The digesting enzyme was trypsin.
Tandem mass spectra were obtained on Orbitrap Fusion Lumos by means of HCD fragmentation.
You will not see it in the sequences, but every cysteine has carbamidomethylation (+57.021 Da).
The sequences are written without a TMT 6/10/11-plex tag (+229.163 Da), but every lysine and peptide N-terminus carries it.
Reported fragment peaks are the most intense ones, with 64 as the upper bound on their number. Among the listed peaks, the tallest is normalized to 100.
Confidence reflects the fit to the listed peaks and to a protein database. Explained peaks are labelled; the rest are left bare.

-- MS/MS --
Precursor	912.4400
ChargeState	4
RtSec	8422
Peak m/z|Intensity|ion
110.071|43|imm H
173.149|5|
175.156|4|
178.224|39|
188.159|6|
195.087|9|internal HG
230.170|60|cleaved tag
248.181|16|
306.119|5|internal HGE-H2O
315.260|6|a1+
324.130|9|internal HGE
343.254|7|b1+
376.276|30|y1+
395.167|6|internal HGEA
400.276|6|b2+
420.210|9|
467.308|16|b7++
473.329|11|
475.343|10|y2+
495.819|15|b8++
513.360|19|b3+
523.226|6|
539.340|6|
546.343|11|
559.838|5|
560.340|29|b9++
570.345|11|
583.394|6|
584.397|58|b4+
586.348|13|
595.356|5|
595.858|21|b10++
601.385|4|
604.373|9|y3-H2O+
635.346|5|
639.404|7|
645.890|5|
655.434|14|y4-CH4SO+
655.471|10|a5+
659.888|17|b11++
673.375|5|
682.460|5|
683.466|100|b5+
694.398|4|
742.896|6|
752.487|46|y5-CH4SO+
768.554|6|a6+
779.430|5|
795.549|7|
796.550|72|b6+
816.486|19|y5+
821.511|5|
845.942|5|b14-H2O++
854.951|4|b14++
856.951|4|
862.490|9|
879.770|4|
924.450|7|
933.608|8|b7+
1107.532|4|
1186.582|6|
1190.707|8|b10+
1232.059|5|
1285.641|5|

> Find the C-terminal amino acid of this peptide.
The residue is lysine (K).

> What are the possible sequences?
LGLAVIHGEAQCTELDM(ox)DDGRHS(ph)PPM(ox)VK
Match probability: 85%
Also possible: LGLAVIHGEAQCT(ph)ELDM(ox)DDGRHSPPM(ox)VK (15%)

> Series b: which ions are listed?
b1, b2, b3, b4, b5, b6, b7, b8, b9, b10, b11 and b14.

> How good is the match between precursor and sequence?
The m/z should be 912.4422 in theory, so the error is -2.4 ppm.